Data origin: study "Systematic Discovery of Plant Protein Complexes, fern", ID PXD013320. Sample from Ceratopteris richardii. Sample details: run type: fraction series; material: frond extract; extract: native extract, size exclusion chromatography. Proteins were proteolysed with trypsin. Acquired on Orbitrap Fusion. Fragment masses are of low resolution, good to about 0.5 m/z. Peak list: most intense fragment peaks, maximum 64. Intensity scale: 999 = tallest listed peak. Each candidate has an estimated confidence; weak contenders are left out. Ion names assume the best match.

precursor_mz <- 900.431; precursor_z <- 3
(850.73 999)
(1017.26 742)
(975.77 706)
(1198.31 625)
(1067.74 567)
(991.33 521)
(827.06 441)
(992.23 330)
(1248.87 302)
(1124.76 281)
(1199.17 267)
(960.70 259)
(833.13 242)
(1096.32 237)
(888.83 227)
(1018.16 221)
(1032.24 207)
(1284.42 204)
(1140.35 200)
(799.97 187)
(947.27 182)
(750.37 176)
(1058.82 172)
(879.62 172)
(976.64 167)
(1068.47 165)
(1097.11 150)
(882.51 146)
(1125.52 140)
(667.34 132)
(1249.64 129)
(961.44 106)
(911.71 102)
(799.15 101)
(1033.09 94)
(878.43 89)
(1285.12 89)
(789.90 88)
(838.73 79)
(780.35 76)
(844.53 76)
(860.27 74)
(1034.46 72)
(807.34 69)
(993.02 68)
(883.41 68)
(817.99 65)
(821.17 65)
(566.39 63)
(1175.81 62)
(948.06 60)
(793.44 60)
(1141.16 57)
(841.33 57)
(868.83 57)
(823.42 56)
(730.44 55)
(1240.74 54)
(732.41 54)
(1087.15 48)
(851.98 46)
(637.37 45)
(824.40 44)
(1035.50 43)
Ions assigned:
mz,ion
667.34,y7
780.35,y8
868.83,y16^2
793.44,b7
1034.46,b10
960.70,b17^2
1017.26,b18^2
1067.74,b19^2
1096.32,b20^2
1124.76,b21^2
750.37,b21^3
1198.31,b22^2
1248.87,b23^2
1284.42,b24^2
1035.50,b10 iso1
Peptide call: RADYASELGAPIIM[+15.9949]HDYLTGGFTAN 0.98
Modified residues: oxidation on M14; Calculated monoisotopic mass: 2698.2697 Da; Bond coverage: 11 of 24; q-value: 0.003; Measured neutral mass: 2698.271 Da; Termini: one end was not made by the enzyme